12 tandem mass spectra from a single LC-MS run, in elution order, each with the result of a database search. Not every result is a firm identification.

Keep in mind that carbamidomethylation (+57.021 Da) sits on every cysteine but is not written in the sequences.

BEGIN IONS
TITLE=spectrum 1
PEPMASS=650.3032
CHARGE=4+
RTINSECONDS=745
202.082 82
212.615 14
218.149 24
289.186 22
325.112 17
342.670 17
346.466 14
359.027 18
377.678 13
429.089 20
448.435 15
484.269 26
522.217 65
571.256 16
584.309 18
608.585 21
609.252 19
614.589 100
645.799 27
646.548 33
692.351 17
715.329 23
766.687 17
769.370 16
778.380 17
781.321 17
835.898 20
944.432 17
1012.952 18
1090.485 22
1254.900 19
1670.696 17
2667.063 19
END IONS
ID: SNVHHHSEDATTDEAHKDNAIAAK [probable, 90%]
Fragment annotation:
* 202.082 = b2
* 218.149 = y2
* 289.186 = y3
* 484.269 = y9++
* 522.217 = b9++
* 584.309 = y11++
* 645.799 = precursor-H2O++++
* 692.351 = y13++
* 766.687 = y21+++
* 778.380 = y15++
* 835.898 = y16++

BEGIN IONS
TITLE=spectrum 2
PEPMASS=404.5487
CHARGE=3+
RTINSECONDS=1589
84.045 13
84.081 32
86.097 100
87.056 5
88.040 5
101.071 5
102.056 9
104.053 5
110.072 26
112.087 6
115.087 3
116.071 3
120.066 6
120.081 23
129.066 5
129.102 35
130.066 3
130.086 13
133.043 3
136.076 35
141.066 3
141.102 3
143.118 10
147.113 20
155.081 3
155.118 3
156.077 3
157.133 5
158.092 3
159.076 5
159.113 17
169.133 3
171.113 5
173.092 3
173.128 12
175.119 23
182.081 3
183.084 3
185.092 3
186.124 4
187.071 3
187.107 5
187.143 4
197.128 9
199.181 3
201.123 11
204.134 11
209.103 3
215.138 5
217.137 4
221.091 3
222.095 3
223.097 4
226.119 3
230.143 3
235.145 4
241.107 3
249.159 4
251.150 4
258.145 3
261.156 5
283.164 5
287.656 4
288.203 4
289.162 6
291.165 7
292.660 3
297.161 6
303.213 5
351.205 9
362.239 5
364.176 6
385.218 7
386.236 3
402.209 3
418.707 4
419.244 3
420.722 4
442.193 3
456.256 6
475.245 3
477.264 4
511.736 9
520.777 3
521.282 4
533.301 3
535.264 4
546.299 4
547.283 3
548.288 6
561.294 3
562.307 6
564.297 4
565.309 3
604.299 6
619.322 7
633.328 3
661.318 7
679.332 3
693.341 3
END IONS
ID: RLDAHAEIMR [likely, 75%]; another sequence or form [unlikely, 25%]
Fragment annotation:
* 84.045 = E-H2O immonium
* 86.097 = L/I immonium
* 88.040 = D immonium
* 102.056 = E immonium
* 104.053 = M immonium
* 110.072 = H immonium
* 112.087 = R-NH3 immonium
* 158.092 = y1-NH3
* 175.119 = y1
* 297.161 = b5++
* 385.218 = b3
* 419.244 = y3
* 456.256 = b4
* 548.288 = y4
* 619.322 = y5

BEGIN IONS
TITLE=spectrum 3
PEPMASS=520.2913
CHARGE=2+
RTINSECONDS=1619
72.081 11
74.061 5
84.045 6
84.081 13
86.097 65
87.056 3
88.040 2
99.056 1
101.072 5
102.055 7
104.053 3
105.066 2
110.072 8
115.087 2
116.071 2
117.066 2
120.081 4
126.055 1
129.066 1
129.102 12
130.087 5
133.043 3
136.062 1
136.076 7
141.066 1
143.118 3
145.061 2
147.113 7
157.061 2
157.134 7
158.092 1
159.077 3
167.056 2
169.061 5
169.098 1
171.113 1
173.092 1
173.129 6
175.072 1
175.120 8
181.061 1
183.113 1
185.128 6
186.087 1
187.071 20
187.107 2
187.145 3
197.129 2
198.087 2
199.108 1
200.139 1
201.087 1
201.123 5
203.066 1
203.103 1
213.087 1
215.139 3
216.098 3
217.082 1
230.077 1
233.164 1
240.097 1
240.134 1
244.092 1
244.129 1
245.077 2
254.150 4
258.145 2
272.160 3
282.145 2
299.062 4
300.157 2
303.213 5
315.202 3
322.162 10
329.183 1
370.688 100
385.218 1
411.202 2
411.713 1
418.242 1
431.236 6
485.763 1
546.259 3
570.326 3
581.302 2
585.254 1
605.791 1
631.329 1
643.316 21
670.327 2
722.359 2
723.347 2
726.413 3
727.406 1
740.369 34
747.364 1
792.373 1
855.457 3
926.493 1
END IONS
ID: LAEGVGPTPAK [likely, 70%]; another sequence or form [unlikely, 30%]
Fragment annotation:
* 72.081 = V immonium
* 74.061 = T immonium
* 84.045 = E-H2O immonium
* 84.081 = K-NH3 immonium
* 86.097 = L/I immonium
* 102.055 = E immonium
* 129.102 = y1-H2O
* 130.087 = y1-NH3
* 147.113 = y1
* 157.134 = a2
* 185.128 = b2
* 200.139 = y2-H2O
* 201.123 = y2-NH3
* 254.150 = internal VGP
* 315.202 = y3
* 570.326 = y6
* 726.413 = y8
* 855.457 = y9
* 926.493 = y10

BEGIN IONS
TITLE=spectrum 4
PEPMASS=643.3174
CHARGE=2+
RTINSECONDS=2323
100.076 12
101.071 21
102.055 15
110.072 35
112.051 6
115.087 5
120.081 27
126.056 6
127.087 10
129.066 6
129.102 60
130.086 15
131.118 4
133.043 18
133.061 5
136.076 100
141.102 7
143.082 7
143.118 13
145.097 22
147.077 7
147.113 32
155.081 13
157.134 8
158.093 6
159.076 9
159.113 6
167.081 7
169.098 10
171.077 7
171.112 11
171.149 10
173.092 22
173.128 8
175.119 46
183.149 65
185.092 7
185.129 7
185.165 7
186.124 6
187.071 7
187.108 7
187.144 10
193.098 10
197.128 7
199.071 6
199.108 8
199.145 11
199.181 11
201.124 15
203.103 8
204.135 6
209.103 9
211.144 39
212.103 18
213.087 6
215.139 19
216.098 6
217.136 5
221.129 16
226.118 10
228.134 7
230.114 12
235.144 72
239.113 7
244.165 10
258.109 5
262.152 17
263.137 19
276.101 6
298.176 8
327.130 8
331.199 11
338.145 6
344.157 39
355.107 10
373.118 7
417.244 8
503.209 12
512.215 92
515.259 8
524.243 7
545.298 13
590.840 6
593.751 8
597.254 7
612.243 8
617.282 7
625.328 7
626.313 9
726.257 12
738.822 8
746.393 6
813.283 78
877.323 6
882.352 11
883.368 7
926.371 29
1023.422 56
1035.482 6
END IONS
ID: unknown

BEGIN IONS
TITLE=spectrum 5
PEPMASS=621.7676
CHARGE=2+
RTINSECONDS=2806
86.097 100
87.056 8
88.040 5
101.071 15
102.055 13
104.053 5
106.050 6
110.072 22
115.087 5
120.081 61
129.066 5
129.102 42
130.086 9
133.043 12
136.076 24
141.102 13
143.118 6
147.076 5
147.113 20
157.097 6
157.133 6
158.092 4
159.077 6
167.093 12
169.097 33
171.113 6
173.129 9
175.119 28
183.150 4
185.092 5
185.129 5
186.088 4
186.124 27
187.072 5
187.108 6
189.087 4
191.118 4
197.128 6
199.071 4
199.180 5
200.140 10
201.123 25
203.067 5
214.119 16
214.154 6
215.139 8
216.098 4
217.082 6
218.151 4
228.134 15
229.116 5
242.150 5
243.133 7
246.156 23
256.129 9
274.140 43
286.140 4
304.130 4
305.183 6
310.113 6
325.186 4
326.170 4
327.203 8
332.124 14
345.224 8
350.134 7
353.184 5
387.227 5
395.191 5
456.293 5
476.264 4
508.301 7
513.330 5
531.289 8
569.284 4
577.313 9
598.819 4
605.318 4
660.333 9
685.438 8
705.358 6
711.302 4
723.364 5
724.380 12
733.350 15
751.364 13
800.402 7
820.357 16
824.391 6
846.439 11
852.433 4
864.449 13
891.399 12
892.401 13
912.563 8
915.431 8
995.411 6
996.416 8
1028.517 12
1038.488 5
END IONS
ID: unknown

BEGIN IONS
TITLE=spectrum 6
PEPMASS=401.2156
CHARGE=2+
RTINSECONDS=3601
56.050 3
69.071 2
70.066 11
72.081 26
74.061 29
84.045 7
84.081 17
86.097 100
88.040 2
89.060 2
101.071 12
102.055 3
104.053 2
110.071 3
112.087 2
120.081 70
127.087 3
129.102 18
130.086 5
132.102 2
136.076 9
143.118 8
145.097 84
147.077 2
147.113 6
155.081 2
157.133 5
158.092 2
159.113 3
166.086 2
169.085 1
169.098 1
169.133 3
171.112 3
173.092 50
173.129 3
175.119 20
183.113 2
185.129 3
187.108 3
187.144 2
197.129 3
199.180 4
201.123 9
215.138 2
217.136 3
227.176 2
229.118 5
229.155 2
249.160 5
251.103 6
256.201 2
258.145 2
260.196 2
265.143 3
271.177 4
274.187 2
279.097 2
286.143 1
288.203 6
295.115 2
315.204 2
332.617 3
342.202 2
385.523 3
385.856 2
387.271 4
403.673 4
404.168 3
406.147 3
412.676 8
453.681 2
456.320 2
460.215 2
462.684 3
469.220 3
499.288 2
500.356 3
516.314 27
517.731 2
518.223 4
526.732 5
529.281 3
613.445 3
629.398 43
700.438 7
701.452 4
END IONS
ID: no reliable match

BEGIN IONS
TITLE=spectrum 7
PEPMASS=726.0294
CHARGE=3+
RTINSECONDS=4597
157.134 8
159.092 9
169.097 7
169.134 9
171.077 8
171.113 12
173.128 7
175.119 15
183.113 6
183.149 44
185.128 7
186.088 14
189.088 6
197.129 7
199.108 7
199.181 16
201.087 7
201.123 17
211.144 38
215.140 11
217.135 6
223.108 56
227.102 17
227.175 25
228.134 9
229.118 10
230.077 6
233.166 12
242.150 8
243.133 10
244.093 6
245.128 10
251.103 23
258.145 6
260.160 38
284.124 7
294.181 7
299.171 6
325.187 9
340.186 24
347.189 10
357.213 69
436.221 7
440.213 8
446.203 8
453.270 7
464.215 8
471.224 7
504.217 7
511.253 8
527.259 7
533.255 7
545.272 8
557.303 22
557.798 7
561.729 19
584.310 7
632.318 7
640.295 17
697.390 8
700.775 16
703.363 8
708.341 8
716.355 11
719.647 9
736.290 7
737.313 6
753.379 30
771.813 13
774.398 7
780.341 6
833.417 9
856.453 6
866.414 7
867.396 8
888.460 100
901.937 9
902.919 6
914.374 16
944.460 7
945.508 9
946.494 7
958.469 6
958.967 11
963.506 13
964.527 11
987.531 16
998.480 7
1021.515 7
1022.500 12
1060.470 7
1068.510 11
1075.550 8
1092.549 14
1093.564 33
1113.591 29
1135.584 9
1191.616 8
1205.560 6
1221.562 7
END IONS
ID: no confident match

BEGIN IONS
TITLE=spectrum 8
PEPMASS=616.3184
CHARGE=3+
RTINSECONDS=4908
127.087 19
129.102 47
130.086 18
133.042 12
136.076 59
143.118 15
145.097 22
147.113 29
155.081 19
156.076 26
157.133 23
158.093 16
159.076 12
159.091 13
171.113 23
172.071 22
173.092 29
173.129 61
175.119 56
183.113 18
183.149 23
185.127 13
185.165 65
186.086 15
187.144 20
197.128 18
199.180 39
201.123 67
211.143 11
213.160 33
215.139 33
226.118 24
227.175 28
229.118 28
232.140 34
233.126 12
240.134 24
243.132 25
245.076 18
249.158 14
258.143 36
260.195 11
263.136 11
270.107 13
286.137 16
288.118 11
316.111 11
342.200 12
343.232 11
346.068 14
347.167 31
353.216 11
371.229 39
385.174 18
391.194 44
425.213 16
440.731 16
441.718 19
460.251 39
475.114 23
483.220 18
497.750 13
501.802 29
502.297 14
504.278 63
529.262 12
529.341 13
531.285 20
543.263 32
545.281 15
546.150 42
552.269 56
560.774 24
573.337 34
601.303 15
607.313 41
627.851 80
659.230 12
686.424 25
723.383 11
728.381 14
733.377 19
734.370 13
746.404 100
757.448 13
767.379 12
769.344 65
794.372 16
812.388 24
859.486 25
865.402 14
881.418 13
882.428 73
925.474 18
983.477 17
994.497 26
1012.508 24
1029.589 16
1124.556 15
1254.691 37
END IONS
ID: TINSYLSGASTYDTILK [unlikely, 30%]; another sequence or form [likely, 70%]
Fragment annotation:
* 129.102 = y1-H2O
* 130.086 = y1-NH3
* 136.076 = Y immonium
* 147.113 = y1
* 187.144 = y3++
* 197.128 = b2-H2O
* 215.139 = b2
* 260.195 = y2
* 497.750 = y9-NH3++
* 994.497 = b10

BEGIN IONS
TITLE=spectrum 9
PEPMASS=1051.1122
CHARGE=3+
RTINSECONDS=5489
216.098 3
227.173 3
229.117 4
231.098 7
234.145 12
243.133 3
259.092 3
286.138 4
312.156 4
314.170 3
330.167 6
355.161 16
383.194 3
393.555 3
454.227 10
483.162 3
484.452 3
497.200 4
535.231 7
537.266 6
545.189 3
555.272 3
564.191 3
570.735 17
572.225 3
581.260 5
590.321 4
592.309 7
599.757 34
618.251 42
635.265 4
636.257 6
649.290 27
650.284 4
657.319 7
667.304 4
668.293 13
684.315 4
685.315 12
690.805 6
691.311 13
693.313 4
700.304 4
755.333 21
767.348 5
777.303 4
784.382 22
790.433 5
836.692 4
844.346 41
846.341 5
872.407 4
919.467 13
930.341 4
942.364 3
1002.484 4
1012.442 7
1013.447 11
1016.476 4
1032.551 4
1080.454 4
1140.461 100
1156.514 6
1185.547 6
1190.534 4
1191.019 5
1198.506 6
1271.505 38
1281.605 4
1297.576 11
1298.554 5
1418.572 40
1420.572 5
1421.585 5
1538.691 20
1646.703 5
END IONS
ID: none found

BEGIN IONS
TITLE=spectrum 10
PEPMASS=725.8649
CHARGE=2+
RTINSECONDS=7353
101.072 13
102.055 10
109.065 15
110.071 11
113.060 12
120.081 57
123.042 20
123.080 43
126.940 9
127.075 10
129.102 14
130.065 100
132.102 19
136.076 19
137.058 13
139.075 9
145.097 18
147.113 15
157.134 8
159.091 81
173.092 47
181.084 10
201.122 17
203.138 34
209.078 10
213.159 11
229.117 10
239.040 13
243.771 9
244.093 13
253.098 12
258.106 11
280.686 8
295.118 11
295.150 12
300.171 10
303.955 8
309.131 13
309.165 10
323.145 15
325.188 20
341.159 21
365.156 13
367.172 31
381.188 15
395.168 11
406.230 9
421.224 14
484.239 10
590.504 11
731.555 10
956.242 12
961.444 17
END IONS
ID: none found

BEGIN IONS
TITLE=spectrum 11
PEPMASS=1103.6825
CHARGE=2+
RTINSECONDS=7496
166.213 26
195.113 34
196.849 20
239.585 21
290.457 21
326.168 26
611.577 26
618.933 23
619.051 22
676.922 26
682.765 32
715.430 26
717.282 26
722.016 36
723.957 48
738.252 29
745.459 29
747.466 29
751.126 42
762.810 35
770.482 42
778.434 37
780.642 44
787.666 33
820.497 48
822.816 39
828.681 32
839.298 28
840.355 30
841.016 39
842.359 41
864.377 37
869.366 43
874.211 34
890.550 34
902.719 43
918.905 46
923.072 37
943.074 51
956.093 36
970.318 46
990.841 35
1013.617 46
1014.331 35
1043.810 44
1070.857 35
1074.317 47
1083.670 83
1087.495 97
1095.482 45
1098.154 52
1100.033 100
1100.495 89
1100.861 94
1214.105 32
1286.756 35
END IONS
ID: no reliable match

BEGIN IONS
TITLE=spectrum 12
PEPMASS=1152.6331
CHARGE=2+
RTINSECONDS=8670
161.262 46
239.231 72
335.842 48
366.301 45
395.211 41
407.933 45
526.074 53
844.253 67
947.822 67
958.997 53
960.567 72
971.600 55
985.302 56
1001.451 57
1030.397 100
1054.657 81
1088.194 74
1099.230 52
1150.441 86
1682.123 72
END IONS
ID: none found

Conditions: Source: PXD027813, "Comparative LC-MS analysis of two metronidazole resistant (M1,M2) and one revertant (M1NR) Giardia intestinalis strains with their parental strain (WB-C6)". The biological source of the sample is Giardia lamblia ATCC 50803. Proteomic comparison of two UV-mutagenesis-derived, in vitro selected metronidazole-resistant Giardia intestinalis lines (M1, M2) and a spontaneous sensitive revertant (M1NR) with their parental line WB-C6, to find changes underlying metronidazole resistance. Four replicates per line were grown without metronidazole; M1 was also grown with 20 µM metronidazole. Experimental condition: material: trophozoite cells; medium: TYI-S-33; strain: WB-C6; genotype: parental, metronidazole sensitive. Peptides were produced with trypsin as the protease. Instrument: Q Exactive Plus, HCD.